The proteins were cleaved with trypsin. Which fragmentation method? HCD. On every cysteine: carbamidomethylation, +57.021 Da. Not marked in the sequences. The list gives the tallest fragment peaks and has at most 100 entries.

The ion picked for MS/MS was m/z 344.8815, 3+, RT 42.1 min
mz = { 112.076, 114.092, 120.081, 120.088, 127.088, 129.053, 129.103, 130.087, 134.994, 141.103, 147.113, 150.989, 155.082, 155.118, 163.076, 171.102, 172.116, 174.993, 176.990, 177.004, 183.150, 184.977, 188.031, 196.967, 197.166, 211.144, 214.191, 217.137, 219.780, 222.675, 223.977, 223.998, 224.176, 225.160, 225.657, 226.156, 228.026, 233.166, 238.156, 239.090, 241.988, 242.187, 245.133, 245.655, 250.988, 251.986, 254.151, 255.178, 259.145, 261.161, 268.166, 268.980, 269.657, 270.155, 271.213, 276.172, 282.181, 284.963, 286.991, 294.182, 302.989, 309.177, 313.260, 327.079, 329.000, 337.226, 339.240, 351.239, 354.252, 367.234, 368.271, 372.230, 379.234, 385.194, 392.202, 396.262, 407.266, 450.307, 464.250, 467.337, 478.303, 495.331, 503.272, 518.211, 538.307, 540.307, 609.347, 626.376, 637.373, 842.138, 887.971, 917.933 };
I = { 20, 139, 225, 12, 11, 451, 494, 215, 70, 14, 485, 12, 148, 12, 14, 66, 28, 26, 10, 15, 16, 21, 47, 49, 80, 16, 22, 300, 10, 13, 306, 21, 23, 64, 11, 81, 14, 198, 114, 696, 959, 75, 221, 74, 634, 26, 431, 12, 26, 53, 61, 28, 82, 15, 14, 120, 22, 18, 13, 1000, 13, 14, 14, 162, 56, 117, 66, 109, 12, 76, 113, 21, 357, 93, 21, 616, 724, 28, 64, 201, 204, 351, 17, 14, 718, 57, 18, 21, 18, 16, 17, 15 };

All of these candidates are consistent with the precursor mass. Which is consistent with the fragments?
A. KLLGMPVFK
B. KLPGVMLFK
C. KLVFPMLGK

Option: B; peptide: KLPGVMLFK. Matching b and y ions: 4 for A, 11 for B and 2 for C.

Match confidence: confident
Peak annotations:
147.113,y1+
294.182,y2+
407.266,y3+
538.307,y4+
269.657,y4++
637.373,y5+
242.187,b2+
339.240,b3+
396.262,b4+
495.331,b5+
626.376,b6+
129.103,y1-H2O+
130.087,y1-NH3+
276.172,y2-H2O+
224.176,b2-H2O+
225.160,b2-NH3+
379.234,b4-NH3+
478.303,b5-NH3+
609.347,b6-NH3+
214.191,a2+
467.337,a5+
127.088,int PG-CO
155.082,int PG
183.150,int LP-CO
211.144,int LP
217.137,int ML-CO
233.166,int LF-CO
245.133,int ML
254.151,int PGV
261.161,int LF
268.166,int LPG
367.234,int LPGV
385.194,int PGVM
392.202,int MLF
120.081,Imm-F